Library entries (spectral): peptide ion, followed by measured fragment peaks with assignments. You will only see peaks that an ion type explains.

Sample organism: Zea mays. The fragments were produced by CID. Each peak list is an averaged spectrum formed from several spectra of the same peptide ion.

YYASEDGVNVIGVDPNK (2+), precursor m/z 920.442
299.133 33 a2
327.126 31 b2
358.204 36 y3
398.167 25 b3
473.228 69 y4
485.188 16 b4
614.238 18 b5
629.315 100 y6
729.260 22 b6
742.399 66 y7
757.366 24 y15^2
786.293 12 b7
841.469 20 y8
857.355 13 a8
867.339 14 b8-H2O
885.351 28 b8
911.930 31 precursor-NH3^2
955.510 60 y9
1098.459 23 b10
1111.598 24 y11
1193.533 6 b11-H2O
1211.538 14 b11
1226.622 26 y12
1355.672 22 y13
Certainty: confident, 99%